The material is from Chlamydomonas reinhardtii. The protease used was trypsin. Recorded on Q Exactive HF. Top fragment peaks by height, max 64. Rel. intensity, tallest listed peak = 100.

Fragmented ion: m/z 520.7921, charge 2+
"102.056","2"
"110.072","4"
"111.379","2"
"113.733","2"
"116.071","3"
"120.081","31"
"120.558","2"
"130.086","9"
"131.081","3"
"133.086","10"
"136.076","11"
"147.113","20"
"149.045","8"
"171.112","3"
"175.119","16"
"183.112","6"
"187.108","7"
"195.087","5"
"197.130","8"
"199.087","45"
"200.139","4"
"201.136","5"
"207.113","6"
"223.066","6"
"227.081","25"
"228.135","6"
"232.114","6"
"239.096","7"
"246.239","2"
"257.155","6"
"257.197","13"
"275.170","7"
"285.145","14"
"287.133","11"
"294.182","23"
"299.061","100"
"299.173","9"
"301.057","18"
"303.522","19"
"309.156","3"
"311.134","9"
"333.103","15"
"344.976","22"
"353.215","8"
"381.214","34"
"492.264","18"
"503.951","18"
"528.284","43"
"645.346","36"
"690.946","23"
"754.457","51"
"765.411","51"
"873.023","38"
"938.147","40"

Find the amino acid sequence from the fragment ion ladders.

The precursor ion at m/z 520.7921 carries charge 2+, so its neutral mass is 1039.570 Da.

Starting from water plus a proton (19.018), the y series reads from the C-terminus:
y1 147.113: +128.095 = K
y2 294.182: +147.069 = F
y3 381.214: +87.032 = S
y4 528.284: +147.070 = F
y6 754.457: +226.173 = tentatively L/I + L/I
Subtracting the last y ion from MH+: 286.12 = a stretch that the mass alone does not identify

That gives {286.12}{226.173}FSFK; these steps do not settle the rest.

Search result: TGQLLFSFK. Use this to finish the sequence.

- TGQ: calculated 286.128, observed 286.12
- LL: calculated 226.168, observed 226.173
Peptide mass: 1039.570 Da (calculated).

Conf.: very strong
Fragment ions:
- Imm-F, 120.081
- y1-NH3, 130.086
- a2, 131.081
- y1, 147.113
- b3, 287.133
- y2, 294.182
- internal GQL, 299.173
- y3, 381.214
- y4, 528.284
- y6, 754.457